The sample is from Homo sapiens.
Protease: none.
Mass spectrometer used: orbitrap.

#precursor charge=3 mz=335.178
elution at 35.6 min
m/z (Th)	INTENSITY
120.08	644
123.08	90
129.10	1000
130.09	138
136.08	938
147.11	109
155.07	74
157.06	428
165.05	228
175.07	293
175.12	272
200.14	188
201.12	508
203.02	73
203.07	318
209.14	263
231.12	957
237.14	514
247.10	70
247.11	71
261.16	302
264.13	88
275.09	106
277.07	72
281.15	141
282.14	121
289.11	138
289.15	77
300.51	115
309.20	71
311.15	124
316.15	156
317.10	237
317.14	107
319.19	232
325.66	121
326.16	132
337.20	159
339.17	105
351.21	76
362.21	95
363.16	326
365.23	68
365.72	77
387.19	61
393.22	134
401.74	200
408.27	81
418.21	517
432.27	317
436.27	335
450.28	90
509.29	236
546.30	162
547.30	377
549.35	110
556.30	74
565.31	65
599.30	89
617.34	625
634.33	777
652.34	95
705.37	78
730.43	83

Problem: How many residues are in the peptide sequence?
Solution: Its length is 9 residues.

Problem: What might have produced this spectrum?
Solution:
1) ASDIAKHVY - 99%

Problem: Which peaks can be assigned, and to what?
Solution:
281.15 → y(2) +VY
418.21 → y(3) +H
546.30 → y(4) +K
617.34 → y(5) +A
730.43 → y(6) +I
365.72 → y(6)++
387.19 → b(4)
705.37 → b(7)-H2O
136.08 → immonium Y

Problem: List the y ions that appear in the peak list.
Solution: y2, y3, y4, y5 and y6.

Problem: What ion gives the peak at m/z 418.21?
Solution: You are looking at y(3) at m/z 418.21, which corresponds to the last 3 residues (HVY), charge 1+.

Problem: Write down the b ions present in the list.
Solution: b4.